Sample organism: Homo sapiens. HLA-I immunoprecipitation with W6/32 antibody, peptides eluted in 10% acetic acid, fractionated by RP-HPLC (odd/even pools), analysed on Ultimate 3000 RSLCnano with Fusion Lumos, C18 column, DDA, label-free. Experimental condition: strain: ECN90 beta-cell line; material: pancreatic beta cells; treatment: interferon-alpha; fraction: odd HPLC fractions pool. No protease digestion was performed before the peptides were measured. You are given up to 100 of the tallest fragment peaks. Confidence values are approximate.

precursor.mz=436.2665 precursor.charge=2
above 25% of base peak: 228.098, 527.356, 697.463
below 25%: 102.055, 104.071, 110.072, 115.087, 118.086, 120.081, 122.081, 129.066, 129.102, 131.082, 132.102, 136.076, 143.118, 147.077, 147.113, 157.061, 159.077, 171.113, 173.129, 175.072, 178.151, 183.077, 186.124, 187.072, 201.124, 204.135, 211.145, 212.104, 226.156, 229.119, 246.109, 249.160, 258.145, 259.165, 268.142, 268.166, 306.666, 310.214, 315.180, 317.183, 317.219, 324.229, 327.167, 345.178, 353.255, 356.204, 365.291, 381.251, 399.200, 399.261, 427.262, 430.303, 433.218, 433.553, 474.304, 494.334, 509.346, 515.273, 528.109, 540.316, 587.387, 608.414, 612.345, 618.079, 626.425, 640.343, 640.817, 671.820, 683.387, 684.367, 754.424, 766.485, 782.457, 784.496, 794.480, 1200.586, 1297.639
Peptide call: SSAVPLIGK
Estimated confidence: 99%
Elemental formula: C39H70N10O12
Explained intensity: 75%
From protein: Acetylcholine receptor subunit alpha (CHRNA1, P02708)
Protein positions: 288-296
Order not fixed by the main ion series: none
Explained peaks: [(527.356, "y5"), (228.098, "b3-H2O"), (697.463, "y7"), (129.102, "y1-H2O"), (317.219, "y3"), (626.425, "y6"), (246.109, "b3"), (147.077, "a2"), (211.145, "PL internal"), (143.118, "AV-CO internal"), (175.072, "b2"), (324.229, "PLI internal"), (204.135, "y2"), (157.061, "b2-H2O"), (784.496, "y8"), (381.251, "AVPL internal"), (317.183, "a4"), (430.303, "y4"), (159.077, "SA internal"), (171.113, "AV internal"), (147.113, "y1"), (345.178, "b4"), (268.166, "AVP internal"), (186.124, "y2-H2O"), (327.167, "b4-H2O"), (258.145, "SAV internal"), (766.485, "y8-H2O"), (310.214, "VPL internal"), (427.262, "prec-H2O^2"), (131.082, "SA-CO internal")]